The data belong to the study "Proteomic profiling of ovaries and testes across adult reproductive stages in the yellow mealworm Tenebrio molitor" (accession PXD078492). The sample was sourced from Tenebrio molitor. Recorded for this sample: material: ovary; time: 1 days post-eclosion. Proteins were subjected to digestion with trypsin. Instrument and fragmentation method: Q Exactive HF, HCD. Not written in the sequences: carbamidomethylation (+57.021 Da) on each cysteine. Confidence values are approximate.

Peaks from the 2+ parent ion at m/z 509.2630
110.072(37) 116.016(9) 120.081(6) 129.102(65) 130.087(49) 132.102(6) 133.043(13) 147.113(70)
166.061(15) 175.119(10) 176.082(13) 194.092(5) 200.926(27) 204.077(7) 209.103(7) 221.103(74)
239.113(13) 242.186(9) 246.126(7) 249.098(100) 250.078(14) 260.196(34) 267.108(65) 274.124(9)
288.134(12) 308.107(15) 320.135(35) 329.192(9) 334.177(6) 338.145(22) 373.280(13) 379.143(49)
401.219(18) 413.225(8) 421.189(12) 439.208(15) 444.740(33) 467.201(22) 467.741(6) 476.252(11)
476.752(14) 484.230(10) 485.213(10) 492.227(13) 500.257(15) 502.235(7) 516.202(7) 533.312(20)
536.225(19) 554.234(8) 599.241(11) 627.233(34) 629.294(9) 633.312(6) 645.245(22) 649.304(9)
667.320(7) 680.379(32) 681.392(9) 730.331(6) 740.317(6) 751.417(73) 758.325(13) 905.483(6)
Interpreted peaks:
ion	m/z
immonium H	110.072
immonium F	120.081
y1-H2O	129.102
y1-NH3	130.087
immonium C(cam)	133.043
y1	147.113
internal HA	209.103
a2	239.113
y2-H2O	242.186
internal CI-CO	246.126
b2-H2O	249.098
y2	260.196
b2	267.108
internal CI	274.124
internal FC	308.107
b3-H2O	320.135
b3	338.145
y3	373.280
internal AFC	379.143
internal FCI	421.189
y7²⁺	444.740
b4-H2O	467.201
b4	485.213
internal AFCI	492.227
p-H2O²⁺	500.257
internal HAFC	516.202
y4	533.312
b5-H2O	627.233
b5	645.245
y5	680.379
a6	730.331
b6-H2O	740.317
y6	751.417
b6	758.325
Putative peptide: EHAFCILK
Match confidence: 99%
Monoisotopic mass: 1016.5113 Da
Mass error: +0.1 ppm
Backbone bonds with an ion: 7 of 7
Precursor neutral mass: 1016.511 Da
Residues whose order the peaks leave open: none